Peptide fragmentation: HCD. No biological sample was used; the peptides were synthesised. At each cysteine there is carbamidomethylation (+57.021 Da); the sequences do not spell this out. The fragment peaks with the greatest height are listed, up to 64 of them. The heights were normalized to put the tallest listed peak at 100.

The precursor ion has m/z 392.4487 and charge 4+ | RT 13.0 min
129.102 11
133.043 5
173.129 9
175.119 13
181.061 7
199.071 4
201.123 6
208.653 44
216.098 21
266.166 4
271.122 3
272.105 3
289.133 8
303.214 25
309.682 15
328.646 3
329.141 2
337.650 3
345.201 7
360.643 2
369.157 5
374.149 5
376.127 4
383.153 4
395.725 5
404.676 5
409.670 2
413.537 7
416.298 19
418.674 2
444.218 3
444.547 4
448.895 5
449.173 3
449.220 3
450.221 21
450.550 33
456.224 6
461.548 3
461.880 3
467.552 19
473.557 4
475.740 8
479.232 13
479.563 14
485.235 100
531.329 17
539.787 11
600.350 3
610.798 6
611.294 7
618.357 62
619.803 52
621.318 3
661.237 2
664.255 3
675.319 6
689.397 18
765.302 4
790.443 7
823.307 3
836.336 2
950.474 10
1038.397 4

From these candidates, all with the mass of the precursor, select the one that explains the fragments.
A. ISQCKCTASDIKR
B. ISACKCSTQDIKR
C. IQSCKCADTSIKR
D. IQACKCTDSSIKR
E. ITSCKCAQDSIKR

Selected: A, ISQCKCTASDIKR. Tally of matched b and y ions: 20 for A, 9 for B, 12 for C, 5 for D and 7 for E.

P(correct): 99%
Annotated peaks:
Imm-C(cam) 133.043
a2 173.129
y1 175.119
b2 201.123
y3++ 208.653
int SQ 216.098
y4++ 266.166
int CK 289.133
y2 303.214
y5++ 309.682
y6++ 345.201
int SQC 376.127
y7++ 395.725
y10+++ 413.537
y3 416.298
y11+++ 456.224
y8++ 475.740
y12+++ 485.235
y4 531.329
y9++ 539.787
y5-H2O 600.350
y10-H2O++ 610.798
y10-NH3++ 611.294
y5 618.357
y10++ 619.803
y11-NH3++ 675.319
y6 689.397
y7 790.443
y8 950.474